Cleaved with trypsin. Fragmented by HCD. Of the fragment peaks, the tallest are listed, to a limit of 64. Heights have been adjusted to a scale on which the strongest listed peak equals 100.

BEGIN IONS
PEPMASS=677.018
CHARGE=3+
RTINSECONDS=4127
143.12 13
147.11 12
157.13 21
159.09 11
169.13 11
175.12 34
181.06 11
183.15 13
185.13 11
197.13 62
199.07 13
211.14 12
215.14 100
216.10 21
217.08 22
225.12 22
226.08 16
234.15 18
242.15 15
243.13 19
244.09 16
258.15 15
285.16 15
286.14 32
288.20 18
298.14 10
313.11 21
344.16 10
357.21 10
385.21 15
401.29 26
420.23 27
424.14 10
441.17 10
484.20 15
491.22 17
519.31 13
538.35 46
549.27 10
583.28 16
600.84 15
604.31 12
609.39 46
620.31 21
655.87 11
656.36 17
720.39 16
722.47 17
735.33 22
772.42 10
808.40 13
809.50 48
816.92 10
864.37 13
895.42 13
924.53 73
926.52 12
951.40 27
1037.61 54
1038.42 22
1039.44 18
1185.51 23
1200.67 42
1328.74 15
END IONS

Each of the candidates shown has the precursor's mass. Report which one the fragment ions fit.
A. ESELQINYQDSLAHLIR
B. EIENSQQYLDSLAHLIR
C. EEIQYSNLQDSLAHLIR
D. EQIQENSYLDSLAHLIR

B, namely EIENSQQYLDSLAHLIR. Matching b and y ions: 9 for A, 15 for B, 9 for C and 12 for D.

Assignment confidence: very strong
What each peak is: 215.14 = a2, 924.53 = y8, 1037.61 = y9, 809.50 = y7, 609.39 = y5, 538.35 = y4, 1200.67 = y10, 175.12 = y1, 401.29 = y3, 225.12 = b2-H2O, 157.13 = int LA-CO, 216.10 = int SQ, 243.13 = b2, 288.20 = y2, 722.47 = y6, 656.36 = y11-NH3++, 720.39 = y12-NH3++, 226.08 = int EN-H2O, 244.09 = int EN, 1328.74 = y11, 600.84 = y10++, 519.31 = y9++, 185.13 = int LA, 655.87 = y11-H2O++, 344.16 = int SQQ, 772.42 = y13++